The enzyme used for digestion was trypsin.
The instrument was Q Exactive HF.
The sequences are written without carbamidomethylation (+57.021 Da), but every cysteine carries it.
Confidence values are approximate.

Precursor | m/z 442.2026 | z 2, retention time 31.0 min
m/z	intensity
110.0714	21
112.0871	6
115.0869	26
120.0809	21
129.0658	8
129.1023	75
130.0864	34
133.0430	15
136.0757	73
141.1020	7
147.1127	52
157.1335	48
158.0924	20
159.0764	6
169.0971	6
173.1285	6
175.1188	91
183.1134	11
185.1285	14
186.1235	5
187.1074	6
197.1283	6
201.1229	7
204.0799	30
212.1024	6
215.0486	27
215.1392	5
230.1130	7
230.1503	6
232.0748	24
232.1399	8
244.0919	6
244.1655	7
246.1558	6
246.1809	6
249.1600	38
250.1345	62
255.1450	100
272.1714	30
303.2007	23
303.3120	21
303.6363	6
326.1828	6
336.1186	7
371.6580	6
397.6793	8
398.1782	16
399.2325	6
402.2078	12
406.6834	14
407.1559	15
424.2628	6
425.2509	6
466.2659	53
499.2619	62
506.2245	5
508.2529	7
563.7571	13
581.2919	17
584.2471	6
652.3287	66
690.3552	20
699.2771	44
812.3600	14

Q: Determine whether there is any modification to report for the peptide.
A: No, nothing to report.

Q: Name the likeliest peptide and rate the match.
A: {"ACADYGVK": "secure"}

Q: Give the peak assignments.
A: 129.1023 y1-H2O, 130.0864 y1-NH3, 133.0430 imm(C(cam)), 136.0757 imm(Y), 147.1127 y1, 204.0799 a2, 232.0748 b2, 246.1809 y2, 303.2007 y3, 336.1186 internal DYG, 397.6793 y7-H2O^2+, 406.6834 y7^2+, 407.1559 internal ADYG, 466.2659 y4, 581.2919 y5, 652.3287 y6, 812.3600 y7

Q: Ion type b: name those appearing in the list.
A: b2.